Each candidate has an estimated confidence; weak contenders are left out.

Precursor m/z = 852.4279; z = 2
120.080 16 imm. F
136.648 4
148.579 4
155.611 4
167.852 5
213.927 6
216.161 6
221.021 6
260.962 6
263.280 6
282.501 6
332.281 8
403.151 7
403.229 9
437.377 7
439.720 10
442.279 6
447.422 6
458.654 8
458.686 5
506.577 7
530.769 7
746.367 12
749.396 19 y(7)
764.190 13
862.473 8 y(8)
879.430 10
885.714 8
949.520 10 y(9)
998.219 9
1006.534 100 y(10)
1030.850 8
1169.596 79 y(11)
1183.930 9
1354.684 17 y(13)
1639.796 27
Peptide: TTFGQYGSISSAVVMR
How sure: 90%
Molecular formula: C74H118N20O24S; Explained intensity: 52%; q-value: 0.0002

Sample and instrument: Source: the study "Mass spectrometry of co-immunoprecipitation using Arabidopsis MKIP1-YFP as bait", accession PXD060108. The sample was obtained from Arabidopsis thaliana. Soluble leaf proteins immunoprecipitated with anti-YFP µMACS beads; TCA precipitation, microwave trypsin digestion, optional Phoenix cleanup; nanoAcquity C18 90-min gradient, Q Exactive DDA top12 HCD; MaxQuant. Conditions of this sample: strain: Col-0; extract: anti-YFP co-immunoprecipitate. Proteolysis was carried out with trypsin. Instrument for these spectra: Q Exactive. The peak lists were processed by MaxQuant, which moves fragments of known charge to their 1+ m/z.